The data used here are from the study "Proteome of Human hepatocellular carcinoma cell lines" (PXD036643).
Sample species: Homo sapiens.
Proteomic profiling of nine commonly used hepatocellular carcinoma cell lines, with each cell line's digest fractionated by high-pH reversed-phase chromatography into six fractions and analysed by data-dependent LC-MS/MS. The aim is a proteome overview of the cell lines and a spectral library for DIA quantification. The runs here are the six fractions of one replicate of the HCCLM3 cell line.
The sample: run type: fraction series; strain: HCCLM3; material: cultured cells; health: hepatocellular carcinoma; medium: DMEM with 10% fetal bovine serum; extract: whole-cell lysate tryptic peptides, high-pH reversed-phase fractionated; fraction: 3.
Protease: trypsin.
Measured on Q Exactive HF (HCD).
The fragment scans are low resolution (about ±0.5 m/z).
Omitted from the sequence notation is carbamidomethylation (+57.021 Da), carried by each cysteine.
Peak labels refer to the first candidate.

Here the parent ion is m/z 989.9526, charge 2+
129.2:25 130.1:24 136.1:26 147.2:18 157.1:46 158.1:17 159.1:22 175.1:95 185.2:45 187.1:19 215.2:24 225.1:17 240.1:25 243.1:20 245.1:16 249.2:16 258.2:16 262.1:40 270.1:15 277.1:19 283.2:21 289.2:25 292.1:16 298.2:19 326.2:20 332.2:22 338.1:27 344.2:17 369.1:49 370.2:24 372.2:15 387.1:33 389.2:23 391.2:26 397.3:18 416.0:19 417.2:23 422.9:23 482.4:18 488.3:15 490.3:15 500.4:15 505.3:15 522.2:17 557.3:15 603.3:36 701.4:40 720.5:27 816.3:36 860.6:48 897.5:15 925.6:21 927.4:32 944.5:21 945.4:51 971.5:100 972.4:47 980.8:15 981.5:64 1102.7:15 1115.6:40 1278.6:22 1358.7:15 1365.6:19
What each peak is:
mz,ion
129.2,a1
136.1,Y immonium
157.1,y1-H2O
159.1,W immonium
175.1,y1
245.1,y2-NH3
262.1,y2
277.1,b2-NH3
391.2,y3
505.3,b4-NH3
522.2,b4
816.3,b6
927.4,b7-NH3
944.5,b7
980.8,prec-H2O^2+
1358.7,b10
Leading candidate: RHVEMYQWVETEESR
P(correct): 99%
PTMs: none; Molecular formula: C85H127N25O28S; Monoisotopic mass: 1977.9003 Da; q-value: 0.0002; Species: Homo sapiens; Order not shown by the fragments: R1-E4, M5-Y6, W8-E10, T11-E12